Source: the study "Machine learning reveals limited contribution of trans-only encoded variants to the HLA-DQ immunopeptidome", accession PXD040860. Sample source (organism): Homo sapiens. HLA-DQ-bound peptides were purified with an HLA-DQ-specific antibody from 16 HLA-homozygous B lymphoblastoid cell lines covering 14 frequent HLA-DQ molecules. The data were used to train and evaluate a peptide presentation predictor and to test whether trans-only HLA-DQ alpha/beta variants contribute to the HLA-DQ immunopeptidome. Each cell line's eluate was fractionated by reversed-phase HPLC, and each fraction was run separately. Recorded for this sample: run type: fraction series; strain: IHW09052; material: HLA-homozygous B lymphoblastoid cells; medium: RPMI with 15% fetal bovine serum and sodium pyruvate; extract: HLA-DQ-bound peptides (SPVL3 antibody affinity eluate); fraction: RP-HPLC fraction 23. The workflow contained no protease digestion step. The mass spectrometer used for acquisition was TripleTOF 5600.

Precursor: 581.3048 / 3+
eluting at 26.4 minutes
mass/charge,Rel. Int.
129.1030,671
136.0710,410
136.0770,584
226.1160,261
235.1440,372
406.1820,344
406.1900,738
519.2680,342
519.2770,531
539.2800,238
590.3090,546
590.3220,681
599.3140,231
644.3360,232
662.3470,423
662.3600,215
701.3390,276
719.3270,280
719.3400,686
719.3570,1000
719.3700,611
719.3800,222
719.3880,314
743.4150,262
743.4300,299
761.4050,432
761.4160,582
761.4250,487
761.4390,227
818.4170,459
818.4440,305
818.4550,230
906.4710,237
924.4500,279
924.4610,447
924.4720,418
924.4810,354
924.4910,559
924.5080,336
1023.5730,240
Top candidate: VKDFATVYVEAIKDSG (fairly high)
Modifications: none; Formula: C79H124N18O26; Explained intensity: 38%; Protein: Apolipoprotein A-I (APOA1, P15497); Measured neutral mass: 1740.893 Da; Order taken from the database: V1-T6, K13-G16
Peaks accounted for:
136.0770: Imm-Y
406.1900: y4
519.2770: y5
590.3090: y6
644.3360: b6-H2O
662.3470: b6
701.3390: y7-H2O
719.3570: y7
743.4150: b7-H2O
761.4160: b7
818.4170: y8
906.4710: b8-H2O
924.4810: b8